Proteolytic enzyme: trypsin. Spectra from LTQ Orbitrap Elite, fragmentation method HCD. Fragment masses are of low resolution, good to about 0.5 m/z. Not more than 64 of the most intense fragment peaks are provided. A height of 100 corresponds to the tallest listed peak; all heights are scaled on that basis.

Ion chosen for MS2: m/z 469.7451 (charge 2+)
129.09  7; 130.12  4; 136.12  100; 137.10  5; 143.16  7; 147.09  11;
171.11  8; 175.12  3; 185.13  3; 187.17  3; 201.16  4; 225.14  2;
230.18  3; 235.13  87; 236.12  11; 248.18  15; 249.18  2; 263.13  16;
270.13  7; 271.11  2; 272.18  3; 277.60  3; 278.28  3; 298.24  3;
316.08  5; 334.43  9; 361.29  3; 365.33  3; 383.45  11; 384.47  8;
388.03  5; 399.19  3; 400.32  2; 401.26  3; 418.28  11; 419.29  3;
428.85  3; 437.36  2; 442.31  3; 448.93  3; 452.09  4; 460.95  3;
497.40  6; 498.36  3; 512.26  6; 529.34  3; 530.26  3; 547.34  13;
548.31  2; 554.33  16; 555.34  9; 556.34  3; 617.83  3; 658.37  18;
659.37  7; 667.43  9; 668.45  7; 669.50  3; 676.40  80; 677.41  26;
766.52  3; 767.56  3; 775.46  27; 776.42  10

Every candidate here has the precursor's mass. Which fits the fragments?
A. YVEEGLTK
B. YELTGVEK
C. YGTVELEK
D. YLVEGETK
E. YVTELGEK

Chosen: A (YVEEGLTK).

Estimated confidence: almost certain, 99%
Ion assignments: {"147.09": "y1", "248.18": "y2", "361.29": "y3", "418.28": "y4", "547.34": "y5", "676.40": "y6", "775.46": "y7", "263.13": "b2", "129.09": "y1-H2O", "230.18": "y2-H2O", "401.26": "y4-NH3", "529.34": "y5-H2O", "658.37": "y6-H2O", "235.13": "a2", "419.29": "y4 M+1", "548.31": "y5 M+1", "677.41": "y6 M+1", "776.42": "y7 M+1"}